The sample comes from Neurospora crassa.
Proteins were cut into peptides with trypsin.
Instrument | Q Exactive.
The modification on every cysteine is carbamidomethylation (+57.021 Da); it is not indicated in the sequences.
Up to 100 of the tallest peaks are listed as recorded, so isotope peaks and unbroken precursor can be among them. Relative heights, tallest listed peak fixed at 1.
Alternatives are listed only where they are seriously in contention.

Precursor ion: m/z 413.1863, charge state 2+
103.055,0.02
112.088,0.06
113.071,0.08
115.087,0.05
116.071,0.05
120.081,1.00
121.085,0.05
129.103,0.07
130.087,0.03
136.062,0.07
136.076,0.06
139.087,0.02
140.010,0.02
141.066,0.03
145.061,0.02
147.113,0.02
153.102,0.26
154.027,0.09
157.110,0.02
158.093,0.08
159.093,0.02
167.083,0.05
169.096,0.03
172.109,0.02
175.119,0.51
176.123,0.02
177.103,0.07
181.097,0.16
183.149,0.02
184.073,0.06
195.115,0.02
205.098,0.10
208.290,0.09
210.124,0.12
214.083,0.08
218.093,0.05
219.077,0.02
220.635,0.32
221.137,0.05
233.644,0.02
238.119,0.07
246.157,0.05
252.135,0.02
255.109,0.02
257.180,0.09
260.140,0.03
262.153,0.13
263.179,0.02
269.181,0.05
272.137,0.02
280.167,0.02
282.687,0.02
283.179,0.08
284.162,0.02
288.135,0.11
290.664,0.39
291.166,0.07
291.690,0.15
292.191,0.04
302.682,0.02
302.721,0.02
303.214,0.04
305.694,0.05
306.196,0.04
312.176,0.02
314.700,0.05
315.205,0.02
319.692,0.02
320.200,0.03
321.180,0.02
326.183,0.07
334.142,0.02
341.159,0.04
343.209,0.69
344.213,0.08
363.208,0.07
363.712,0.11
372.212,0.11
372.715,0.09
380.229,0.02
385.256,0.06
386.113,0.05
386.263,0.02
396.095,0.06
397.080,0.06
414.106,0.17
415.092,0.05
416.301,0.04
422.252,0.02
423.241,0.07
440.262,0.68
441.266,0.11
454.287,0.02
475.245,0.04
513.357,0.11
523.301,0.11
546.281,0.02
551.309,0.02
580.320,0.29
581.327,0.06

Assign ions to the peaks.
112.09 is immonium R-NH3 | 120.08 is immonium F | 121.09 is immonium F M+1 | 157.11 is y1-H2O+ | 158.09 is y1-NH3+ | 169.10 is int. PA | 175.12 is y1+ | 176.12 is y1+ M+1 | 177.10 is a2+ | 195.12 is int. PP | 205.10 is b2+ | 220.64 is y4++ | 221.14 is y4++ M+1 | 246.16 is y2+ | 262.15 is y5-H3PO4++ | 288.14 is b3-H3PO4+ | 290.66 is y6-H3PO4++ | 291.17 is y6-H3PO4++ M+1 | 326.18 is y3-NH3+ | 343.21 is y3+ | 344.21 is y3+ M+1 | 386.11 is b3+ | 422.25 is y4-H2O+ | 423.24 is y4-NH3+ | 440.26 is y4+ | 441.27 is y4+ M+1 | 523.30 is y5-H3PO4+ | 580.32 is y6-H3PO4+ | 581.33 is y6-H3PO4+ M+1

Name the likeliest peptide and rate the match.
* FGT[+79.9663]PPAR 99%

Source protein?
Transmembrane domain transporter (NCU03783, Q1K7A0), residues 117 to 123.

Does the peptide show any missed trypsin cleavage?
It has none.

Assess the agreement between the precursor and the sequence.
With a calculated m/z of 413.1864, the error comes to -0.2 ppm.